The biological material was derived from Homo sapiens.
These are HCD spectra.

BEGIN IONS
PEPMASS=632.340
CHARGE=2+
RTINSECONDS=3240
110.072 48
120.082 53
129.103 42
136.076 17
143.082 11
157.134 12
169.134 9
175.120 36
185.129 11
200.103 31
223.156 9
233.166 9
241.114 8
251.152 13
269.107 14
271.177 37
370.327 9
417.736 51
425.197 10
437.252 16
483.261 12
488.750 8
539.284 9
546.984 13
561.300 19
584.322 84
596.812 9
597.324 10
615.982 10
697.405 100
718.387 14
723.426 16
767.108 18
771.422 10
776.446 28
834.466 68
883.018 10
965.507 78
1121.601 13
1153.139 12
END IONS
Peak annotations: 175.12 (y1 +R), 437.25 (y3 +YV), 584.32 (y4 +F), 697.41 (y5 +L), 834.47 (y6 +H), 417.74 (y6++), 965.51 (y7 +M), 483.26 (y7++), 1121.60 (y9 +GV), 561.30 (y9++), 143.08 (b2 +AA), 200.10 (b3 +G), 223.16 (int(HL-CO)), 241.11 (int(MH-CO)), 251.15 (int(HL)), 269.11 (int(MH)), 425.20 (int(GVMH)), 110.07 (H immonium), 120.08 (F immonium), 136.08 (Y immonium)
Assignment: AAGVMHLFYVR (prob. 99%)
Molecular formula: C59H90N16O13S
Monoisotopic mass: 1262.6594 Da
Explained intensity: 70%
Source protein: Sphingosine kinase 1 (SPHK1, Q9NYA1)
Residues: 281-291
Organism: Homo sapiens
Observed mass: 1262.665 Da